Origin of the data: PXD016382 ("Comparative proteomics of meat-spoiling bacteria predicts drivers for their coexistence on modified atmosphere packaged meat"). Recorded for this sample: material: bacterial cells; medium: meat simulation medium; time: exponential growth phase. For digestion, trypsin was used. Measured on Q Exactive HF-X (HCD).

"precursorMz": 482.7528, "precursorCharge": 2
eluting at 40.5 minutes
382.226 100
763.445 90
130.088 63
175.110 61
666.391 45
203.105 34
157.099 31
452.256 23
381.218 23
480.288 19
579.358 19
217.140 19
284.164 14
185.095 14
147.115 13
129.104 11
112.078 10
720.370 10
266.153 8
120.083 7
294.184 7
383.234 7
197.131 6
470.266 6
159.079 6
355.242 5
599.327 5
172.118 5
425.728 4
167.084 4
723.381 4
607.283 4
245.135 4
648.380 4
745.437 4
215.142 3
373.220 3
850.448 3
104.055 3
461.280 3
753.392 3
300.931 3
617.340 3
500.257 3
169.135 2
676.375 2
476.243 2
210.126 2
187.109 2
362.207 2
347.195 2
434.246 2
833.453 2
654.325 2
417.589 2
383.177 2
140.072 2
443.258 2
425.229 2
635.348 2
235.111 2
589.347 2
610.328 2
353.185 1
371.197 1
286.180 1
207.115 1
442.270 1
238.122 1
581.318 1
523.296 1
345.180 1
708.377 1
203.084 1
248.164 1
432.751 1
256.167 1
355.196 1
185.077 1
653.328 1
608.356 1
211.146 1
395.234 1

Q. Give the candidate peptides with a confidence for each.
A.
* MIIMEAEK (secure, 99%)

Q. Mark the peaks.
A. 130.088 is y1-NH3; 217.140 is a2; 147.115 is y1; 129.104 is y1-H2O; 720.370 is y6; 607.283 is y5; 245.135 is b2; 104.055 is imm. M; 476.243 is y4; 347.195 is y3; 833.453 is y7
Apparently also in the isolation window: TTPSVVSFK, charge 2, m/z 483.28; its peaks: 203.105 is b2; 294.184 is y2; 381.218 is y3; 480.288 is y4; 579.358 is y5; 666.391 is y6; 763.445 is y7